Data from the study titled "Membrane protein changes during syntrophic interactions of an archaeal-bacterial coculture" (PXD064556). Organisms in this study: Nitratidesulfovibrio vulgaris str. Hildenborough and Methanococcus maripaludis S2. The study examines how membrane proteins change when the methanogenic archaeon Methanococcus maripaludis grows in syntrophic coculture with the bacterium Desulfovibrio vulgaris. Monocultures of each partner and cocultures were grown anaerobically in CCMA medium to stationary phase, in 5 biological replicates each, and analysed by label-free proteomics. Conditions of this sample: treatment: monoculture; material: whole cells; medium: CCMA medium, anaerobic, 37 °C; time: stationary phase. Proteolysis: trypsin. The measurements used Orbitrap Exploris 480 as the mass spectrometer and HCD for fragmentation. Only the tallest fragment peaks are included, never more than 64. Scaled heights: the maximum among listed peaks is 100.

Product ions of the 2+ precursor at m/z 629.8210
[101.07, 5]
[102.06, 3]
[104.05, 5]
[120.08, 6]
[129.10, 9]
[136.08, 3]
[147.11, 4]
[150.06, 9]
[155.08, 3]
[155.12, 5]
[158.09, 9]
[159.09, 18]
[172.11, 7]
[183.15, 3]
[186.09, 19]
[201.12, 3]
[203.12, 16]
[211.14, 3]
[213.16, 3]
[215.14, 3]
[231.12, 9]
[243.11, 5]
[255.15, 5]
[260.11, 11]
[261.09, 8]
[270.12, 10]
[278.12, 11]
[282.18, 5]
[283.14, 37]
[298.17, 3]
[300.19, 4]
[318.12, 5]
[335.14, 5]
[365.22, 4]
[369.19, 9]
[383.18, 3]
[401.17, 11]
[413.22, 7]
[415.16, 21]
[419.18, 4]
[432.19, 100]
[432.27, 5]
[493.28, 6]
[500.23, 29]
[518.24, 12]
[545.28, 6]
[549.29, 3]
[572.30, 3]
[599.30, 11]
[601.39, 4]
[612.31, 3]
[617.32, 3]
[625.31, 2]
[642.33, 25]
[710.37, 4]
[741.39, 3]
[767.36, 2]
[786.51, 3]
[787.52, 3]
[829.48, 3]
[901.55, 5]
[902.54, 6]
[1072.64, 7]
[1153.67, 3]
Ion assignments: 101.07 = imm(Q), 104.05 = imm(M), 150.06 = y1, 155.08 = int(PG), 158.09 = int(GQ-CO), 159.09 = imm(W), 183.15 = int(PL-CO), 186.09 = int(GQ), 201.12 = int(TV), 203.12 = a2, 211.14 = int(PL), 231.12 = b2, 260.11 = y2-H2O, 261.09 = y2-NH3, 278.12 = y2, 283.14 = int(PGQ), 298.17 = int(TVP), 335.14 = y3, 365.22 = int(PLPG), 415.16 = y4-NH3, 419.18 = int(MWT), 432.19 = y4, 493.28 = int(PLPGQ), 500.23 = b4-H2O, 518.24 = b4, 545.28 = y5, 599.30 = b5-H2O, 617.32 = b5, 642.33 = y6
Proposed sequence: VMWTVPLPGQM
Estimated confidence: 99%
Modifications: none; Share of listed intensity explained: 71%; Cleavages seen: 8 of 10; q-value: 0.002; Protein: Large ribosomal subunit protein uL3 (rpl3, Q6LX10); Species: Methanococcus maripaludis; Observed mass: 1257.627 Da; Order taken from the database: V1-M2, W3-T4